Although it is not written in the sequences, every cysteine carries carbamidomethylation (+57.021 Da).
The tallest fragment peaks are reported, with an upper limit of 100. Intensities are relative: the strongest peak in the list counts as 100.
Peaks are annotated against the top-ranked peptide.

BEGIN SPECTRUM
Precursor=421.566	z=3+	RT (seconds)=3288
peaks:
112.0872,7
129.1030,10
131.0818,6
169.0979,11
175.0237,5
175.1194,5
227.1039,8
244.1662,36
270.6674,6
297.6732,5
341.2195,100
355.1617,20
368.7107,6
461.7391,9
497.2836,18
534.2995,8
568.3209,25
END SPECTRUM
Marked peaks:
y2 +PK	244.1662
y3 +P	341.2195
b4	497.2836
b5 +A	568.3209
b7++ +PA	368.7107
b9++ +AD	461.7391
y1-H2O	129.1030
internal-AP	169.0979
internal-DAPA	355.1617
imm R-NH3	112.0872
Putative peptide: RKPDAPAADPPK (prob. 90%)
Elemental formula: C55H91N17O17
Calculated monoisotopic mass: 1261.6779 Da
Matched intensity: 85%
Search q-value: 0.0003
Protein's organism: Caenorhabditis elegans
Stretches of unproven order: R1-D4, P6-A7, A8-D9, P11-K12

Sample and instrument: The sample comes from Caenorhabditis elegans. Sample conditions: material: whole animals, neuronal proteins labelled by TurboID; genotype: pan-neuronal pkc-1(A160E) gain of function; pan-neuronal TurboID; time: young adult; extract: streptavidin-enriched proteins, phosphopeptides. Proteolytic enzyme: trypsin. Measured on Q Exactive HF (HCD).